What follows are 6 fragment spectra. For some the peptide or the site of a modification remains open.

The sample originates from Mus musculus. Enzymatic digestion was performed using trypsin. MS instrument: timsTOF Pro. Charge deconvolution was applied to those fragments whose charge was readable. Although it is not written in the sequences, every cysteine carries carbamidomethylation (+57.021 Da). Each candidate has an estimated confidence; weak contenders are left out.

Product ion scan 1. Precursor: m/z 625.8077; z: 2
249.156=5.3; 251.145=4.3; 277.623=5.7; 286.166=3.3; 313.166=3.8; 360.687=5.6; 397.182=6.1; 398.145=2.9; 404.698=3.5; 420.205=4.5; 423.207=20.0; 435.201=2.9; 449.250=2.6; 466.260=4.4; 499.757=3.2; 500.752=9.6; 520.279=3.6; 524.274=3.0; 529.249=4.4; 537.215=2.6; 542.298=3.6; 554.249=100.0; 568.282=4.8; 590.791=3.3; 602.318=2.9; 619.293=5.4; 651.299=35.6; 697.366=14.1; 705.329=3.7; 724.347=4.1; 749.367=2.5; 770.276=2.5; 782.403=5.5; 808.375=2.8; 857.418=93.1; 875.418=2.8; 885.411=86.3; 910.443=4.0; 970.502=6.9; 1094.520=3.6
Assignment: RHEMPPHIYA
P(correct): 99%
Fragment annotation: 697.366: y6, 1094.520: y9 +HEM, 423.207: b3 +RHE, 554.249: b4 +M, 651.299: b5 +P, 885.411: b7 +PH, 499.757: b8(2+) +I, 537.215: b4-NH3, 857.418: a7

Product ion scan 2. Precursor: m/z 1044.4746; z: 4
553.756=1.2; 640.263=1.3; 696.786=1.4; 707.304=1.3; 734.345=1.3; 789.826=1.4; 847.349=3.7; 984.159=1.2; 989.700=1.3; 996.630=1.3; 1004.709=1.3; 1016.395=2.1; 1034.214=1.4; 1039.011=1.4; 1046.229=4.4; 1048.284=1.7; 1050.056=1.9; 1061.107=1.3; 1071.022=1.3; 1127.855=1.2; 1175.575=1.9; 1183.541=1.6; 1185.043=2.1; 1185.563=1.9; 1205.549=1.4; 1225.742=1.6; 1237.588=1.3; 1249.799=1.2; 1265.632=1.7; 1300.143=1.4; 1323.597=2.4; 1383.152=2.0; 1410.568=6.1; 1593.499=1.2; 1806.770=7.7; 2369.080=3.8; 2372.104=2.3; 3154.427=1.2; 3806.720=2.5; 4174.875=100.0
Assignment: AHCLSEVEHDTMPADLPAIAADFVEDQEVCKN(+0.98)YAEAK
P(correct): 40%
Also possible: AHCLSEVEHDTMPADLPAIAADFVEDQ(+0.98)EVCKNYAEAK, probability 15%; another sequence or form, probability 45%
Fragment annotation (first sequence): 734.345: y19(3+), 2369.080: y21 +PA, 1185.043: y21(2+), 1383.152: y25(2+), 3806.720: y34, 640.263: b11(2+), 1410.568: b12 +M, 789.826: b14(2+) +PA, 847.349: b15(2+) +D, 1806.770: b16 +L, 1323.597: y11-NH3, 696.786: b12-H2O(2+)

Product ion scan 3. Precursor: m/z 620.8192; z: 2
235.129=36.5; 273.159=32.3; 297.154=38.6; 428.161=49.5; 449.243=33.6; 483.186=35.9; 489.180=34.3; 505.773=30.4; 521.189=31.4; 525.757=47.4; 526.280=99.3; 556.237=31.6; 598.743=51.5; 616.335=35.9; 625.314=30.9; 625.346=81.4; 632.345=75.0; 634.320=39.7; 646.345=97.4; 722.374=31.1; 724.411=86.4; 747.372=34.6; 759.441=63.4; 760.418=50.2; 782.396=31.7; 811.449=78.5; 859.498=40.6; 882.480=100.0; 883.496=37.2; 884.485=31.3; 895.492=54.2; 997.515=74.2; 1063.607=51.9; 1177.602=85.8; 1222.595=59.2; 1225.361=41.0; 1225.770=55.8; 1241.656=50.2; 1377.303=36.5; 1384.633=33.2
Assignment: DKDASVVGFFR
P(correct): 99%
Fragment annotation: 526.280: y4, 625.346: y5 +V, 724.411: y6 +V, 811.449: y7 +S, 882.480: y8 +A, 997.515: y9 +D

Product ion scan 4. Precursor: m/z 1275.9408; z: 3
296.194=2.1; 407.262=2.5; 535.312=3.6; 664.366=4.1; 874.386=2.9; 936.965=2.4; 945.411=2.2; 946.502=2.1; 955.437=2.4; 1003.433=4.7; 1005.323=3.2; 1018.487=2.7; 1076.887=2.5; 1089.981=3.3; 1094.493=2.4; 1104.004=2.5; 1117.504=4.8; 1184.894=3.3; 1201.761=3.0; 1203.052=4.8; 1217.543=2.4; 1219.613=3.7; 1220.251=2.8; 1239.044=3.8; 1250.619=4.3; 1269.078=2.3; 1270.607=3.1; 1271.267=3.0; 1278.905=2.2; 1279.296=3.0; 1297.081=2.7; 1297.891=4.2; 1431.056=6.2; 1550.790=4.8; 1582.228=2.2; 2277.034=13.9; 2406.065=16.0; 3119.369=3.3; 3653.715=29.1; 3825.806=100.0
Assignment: ATPPQIVN(+0.98)GNHYCGDYELFVEAVEQDTLQEFLK
P(correct): 60%
Also possible: ATPPQIVNGN(+0.98)HYCGDYELFVEAVEQDTLQEFLK, probability 10%; another sequence or form, probability 30%
Fragment annotation (first sequence): 407.262: y3 +FLK, 664.366: y5 +QE, 1250.619: y10, 3119.369: y26, 3653.715: y31, 2277.034: b20, 2406.065: b21 +E, 1239.044: b22(2+) +A, 946.502: y16-NH3(2+)

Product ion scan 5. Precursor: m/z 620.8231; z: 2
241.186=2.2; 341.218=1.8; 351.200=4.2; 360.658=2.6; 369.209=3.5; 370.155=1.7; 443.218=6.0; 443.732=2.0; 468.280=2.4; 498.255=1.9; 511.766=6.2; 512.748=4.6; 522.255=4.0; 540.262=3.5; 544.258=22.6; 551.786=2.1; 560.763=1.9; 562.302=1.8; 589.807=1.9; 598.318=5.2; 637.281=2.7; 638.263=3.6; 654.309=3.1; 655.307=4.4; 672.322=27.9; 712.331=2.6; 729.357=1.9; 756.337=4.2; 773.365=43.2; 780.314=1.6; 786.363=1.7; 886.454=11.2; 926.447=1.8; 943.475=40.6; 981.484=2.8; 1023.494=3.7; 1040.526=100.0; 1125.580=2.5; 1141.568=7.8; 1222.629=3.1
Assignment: VTPGLTQTMHR
P(correct): 99%
Fragment annotation: 443.218: y3 +MHR, 544.258: y4 +T, 672.322: y5 +Q, 773.365: y6 +T, 886.454: y7 +L, 443.732: y7(2+), 943.475: y8 +G, 1040.526: y9 +P, 1141.568: y10 +T, 468.280: b5, 654.309: y5-H2O, 756.337: y6-NH3, 926.447: y8-NH3, 1023.494: y9-NH3, 511.766: y9-H2O(2+), 370.155: internal TMH, 598.318: internal PGLTQT

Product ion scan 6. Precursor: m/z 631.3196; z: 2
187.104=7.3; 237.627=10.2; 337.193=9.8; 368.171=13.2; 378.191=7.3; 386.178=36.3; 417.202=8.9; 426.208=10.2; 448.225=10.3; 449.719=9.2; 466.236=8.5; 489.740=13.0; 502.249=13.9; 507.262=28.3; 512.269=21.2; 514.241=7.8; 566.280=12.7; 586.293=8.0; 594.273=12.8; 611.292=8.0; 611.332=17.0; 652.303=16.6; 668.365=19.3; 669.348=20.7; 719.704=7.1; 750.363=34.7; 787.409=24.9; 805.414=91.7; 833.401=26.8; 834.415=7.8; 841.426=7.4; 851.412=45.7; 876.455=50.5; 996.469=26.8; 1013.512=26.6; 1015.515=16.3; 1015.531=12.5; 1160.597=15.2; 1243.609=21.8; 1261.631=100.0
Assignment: TFHAHGVTYTK
P(correct): 99%
Fragment annotation: 512.269: y4, 611.332: y5 +V, 668.365: y6 +G, 805.414: y7 +H, 876.455: y8 +A, 1013.512: y9 +H, 507.262: y9(2+), 1160.597: y10 +F, 386.178: b3 +TFH, 594.273: b5 +AH, 750.363: b7 +GV, 851.412: b8 +T, 426.208: b8(2+), 787.409: y7-H2O, 368.171: b3-H2O, 833.401: b8-H2O, 417.202: b8-H2O(2+), 996.469: b9-H2O, 566.280: a5, 1261.631: precursor